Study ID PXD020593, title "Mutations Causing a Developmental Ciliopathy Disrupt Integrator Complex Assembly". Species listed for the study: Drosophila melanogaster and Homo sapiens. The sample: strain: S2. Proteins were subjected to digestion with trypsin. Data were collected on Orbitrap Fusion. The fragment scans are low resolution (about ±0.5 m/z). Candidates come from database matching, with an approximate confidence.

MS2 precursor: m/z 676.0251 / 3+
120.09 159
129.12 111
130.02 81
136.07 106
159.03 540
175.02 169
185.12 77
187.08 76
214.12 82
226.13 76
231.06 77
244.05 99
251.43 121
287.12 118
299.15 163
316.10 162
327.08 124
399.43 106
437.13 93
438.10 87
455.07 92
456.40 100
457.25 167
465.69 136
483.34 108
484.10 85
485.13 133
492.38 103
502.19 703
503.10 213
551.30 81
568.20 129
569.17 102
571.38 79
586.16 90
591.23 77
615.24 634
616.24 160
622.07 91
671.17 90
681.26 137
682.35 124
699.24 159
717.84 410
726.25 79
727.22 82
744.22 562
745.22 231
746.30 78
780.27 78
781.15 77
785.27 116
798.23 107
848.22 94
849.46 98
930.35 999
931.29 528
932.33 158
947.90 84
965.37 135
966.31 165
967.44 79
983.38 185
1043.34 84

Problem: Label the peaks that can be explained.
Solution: y(1)+ 175.02; y(4)+ 502.19; y(5)+ 615.24; y(6)+ 744.22; y(7)+ 930.35; y(7)++ 465.69; y(8)+ 1043.34; b(2)+ 244.05; b(5)+ 586.16; b(6)+ 699.24; b(7)+ 798.23; b(9)+ 983.38; b(9)++ 492.38; y(4)-NH3+ 485.13; y(6)-H2O+ 726.25; y(6)-NH3+ 727.22; b(2)-H2O+ 226.13; b(3)-H2O+ 327.08; b(4)-H2O+ 455.07; b(5)-H2O+ 568.20; b(6)-H2O+ 681.26; b(7)-H2O+ 780.27; b(9)-H2O+ 965.37; b(9)-H2O++ 483.34; W immonium 159.03; y(4)+ isotope 503.10; y(5)+ isotope 616.24; y(6)+ isotope 745.22; y(7)+ isotope 931.29

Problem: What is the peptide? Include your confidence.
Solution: ENTQLLVNAIWELPTER (0.99)

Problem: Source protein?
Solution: Ribosome biogenesis regulatory protein (CG32409, Q8MR24, Drosophila melanogaster), residues 75 to 91; the same sequence is also encoded elsewhere (other genes: 1).

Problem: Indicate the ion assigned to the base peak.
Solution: m/z: 930.35 | Ion: y(7)+ | Description: the last 7 residues (WELPTER), charge 1+